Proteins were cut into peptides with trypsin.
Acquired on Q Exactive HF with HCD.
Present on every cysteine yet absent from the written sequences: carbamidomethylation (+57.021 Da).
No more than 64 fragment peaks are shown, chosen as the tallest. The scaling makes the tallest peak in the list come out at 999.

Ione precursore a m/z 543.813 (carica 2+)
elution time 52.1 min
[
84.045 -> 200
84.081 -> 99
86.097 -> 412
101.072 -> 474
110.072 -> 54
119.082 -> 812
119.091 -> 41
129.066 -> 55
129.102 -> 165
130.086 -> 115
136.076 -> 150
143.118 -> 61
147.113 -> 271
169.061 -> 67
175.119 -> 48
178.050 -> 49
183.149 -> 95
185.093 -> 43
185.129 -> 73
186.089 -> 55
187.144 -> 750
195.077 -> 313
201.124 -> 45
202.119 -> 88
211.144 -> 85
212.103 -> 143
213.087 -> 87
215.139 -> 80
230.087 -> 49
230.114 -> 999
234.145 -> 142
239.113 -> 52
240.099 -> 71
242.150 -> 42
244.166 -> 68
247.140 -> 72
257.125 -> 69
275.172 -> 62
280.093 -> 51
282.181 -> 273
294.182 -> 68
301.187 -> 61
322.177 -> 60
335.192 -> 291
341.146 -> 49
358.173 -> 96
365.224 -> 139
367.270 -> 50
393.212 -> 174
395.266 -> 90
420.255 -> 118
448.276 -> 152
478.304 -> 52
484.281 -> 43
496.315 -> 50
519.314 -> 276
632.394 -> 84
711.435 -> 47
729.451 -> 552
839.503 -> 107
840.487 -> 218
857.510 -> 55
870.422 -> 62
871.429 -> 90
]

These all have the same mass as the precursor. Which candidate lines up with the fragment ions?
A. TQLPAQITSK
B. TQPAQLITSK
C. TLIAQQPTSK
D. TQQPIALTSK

Option: D; peptide: TQQPIALTSK.

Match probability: 99%
Ion assignments: 84.05 Q-17 immonium, 84.08 K-17 immonium, 86.10 L/I immonium, 101.07 Q immonium, 129.10 y1-18, 130.09 y1-17, 147.11 y1, 183.15 int(PI-28), 185.13 int(IA), 187.14 int(LT-28), 202.12 a2, 211.14 int(PI), 212.10 b2-18, 213.09 b2-17, 215.14 int(LT), 230.11 b2, 234.15 y2, 257.13 int(QQ), 282.18 int(PIA), 335.19 y3, 341.15 b3-17, 358.17 b3, 395.27 int(PIAL), 420.26 y8-18^2, 448.28 y4, 484.28 y9-18^2, 496.32 int(PIALT), 519.31 y5, 632.39 y6, 711.44 y7-18, 729.45 y7, 839.50 y8-18, 840.49 y8-17, 857.51 y8